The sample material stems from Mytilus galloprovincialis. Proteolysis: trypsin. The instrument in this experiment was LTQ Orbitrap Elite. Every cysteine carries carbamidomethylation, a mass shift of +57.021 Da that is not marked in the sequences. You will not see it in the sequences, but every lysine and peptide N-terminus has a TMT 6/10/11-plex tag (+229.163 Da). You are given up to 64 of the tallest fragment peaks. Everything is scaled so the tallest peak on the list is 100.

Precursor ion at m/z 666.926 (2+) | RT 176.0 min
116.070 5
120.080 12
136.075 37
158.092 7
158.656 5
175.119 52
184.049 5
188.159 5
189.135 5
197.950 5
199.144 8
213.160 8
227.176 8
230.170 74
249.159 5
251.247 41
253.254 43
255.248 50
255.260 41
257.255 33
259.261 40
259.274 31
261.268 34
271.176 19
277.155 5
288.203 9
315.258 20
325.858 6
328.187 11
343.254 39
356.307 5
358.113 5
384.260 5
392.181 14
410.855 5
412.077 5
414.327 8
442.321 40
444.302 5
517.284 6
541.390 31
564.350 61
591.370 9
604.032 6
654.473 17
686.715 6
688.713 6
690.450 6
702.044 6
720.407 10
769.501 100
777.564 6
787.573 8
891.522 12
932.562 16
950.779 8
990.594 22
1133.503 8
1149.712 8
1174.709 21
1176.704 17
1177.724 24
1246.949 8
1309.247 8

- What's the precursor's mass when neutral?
  Subtract 1.00728 from the m/z and multiply the result by 2: 1331.837 Da.

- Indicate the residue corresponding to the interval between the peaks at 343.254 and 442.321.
  The residue matching the gap of 99.067 is valine (V), residue mass 99.068.

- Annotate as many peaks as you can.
  136.075 is Imm-Y, 158.092 is y1-NH3, 175.119 is y1, 199.144 is internal VV, 213.160 is internal VL, 227.176 is internal II, 230.170 is intact tag, 249.159 is internal YI-CO, 271.176 is y2-NH3, 277.155 is internal YI, 288.203 is y2, 315.258 is a1, 328.187 is internal VLD, 343.254 is b1, 384.260 is y3-NH3, 392.181 is internal LDY, 414.327 is a2, 442.321 is b2, 541.390 is b3, 564.350 is y4, 654.473 is b4, 769.501 is b5, 891.522 is y7, 932.562 is b6, 990.594 is y8

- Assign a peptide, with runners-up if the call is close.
  LVVLDYIIR (confident, 99%)

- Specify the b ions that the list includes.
  b1, b2, b3, b4, b5 and b6.

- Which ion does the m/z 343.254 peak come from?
  m/z 343.254 corresponds to b1, i.e. the first residue (L), charge 1+.

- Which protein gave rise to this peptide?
  Phosphatidylinositol 4-kinase type 2 (MGAL_10B006427, A0A8B6FSX9), residues 255 to 263.